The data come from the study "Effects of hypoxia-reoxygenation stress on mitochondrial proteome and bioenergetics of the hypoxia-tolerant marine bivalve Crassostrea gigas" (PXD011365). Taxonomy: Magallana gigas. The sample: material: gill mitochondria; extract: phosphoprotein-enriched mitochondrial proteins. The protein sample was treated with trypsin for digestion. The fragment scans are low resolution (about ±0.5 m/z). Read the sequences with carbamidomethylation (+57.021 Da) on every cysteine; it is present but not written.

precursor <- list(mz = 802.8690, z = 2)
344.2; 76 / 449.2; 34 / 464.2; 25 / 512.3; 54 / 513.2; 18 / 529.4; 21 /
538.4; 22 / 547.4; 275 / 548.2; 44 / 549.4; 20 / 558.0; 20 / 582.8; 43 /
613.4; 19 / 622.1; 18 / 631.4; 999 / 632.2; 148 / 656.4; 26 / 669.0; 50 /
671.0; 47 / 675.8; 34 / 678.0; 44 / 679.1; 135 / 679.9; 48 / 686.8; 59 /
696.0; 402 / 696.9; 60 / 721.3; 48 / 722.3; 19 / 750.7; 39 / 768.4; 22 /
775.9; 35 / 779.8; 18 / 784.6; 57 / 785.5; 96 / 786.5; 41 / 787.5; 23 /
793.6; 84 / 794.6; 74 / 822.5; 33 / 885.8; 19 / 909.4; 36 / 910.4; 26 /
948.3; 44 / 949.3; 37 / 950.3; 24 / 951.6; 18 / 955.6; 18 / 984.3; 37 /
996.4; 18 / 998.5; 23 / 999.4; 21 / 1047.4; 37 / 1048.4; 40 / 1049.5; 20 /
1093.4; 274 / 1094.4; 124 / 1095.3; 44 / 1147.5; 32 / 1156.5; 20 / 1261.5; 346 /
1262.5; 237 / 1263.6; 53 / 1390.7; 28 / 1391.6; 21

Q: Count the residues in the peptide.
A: Its length is 16 residues.

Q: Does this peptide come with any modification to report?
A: No, nothing to report.

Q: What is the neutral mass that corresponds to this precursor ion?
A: 1603.723 Da, which is the difference m/z − 1.00728 multiplied by 2.

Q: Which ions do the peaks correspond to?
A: y7+ = 721.3; y8+ = 822.5; y9+ = 909.4; y11+ = 1093.4; y11++ = 547.4; y12++ = 582.8; y13+ = 1261.5; y13++ = 631.4; y14+ = 1390.7; y14++ = 696.0; b3+ = 344.2; b5+ = 512.3; y12-NH3+ = 1147.5; precursor-H2O++ = 793.6; b5+ M+1 = 513.2; y7+ M+1 = 722.3; y9+ M+1 = 910.4; y11+ M+1 = 1094.4; y13+ M+1 = 1262.5; y14+ M+1 = 1391.6

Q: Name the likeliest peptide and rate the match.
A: {"TIEPAPSSTGDEEGSK": 0.99}

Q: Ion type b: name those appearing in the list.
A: b3 and b5.